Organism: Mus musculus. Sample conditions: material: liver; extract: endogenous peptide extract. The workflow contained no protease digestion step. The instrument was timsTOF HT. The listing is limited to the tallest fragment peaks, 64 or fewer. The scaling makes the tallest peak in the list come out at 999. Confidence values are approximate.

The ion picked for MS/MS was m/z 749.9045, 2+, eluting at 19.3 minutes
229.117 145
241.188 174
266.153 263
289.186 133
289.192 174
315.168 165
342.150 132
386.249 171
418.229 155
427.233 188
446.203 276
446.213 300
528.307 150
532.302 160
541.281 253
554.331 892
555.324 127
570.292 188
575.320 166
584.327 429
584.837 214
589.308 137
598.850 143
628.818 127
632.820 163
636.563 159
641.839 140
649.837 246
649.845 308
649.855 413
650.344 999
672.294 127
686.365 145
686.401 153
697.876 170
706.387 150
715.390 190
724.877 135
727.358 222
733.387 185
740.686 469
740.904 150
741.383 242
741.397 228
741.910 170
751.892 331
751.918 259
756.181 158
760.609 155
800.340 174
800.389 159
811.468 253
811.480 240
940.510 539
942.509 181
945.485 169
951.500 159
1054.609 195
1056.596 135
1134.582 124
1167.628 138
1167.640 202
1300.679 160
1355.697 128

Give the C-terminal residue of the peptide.
The residue is lysine (K).

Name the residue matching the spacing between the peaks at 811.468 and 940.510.
The gap is 129.042, which matches glutamate (E), residue mass 129.043.

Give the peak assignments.
554.33 y6, 940.51 y9, 584.33 y11²⁺, 649.85 y12²⁺, 446.20 b4, 266.15 internal PAP, 541.28 b5-H2O, 811.47 y8, 741.38 parent-NH3²⁺, 1167.64 y11, 800.34 b7-NH3, 697.88 y13-NH3²⁺, 945.49 b8, 575.32 y11-H2O²⁺, 632.82 b12-NH3²⁺, 706.39 y13²⁺, 740.90 parent-H2O²⁺, 289.19 y3

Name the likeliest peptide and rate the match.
{"SLMNLEEKPAPAAK": "confident"}

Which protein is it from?
Apolipoprotein A-II (Apoa2, P09813), residues 89 to 102.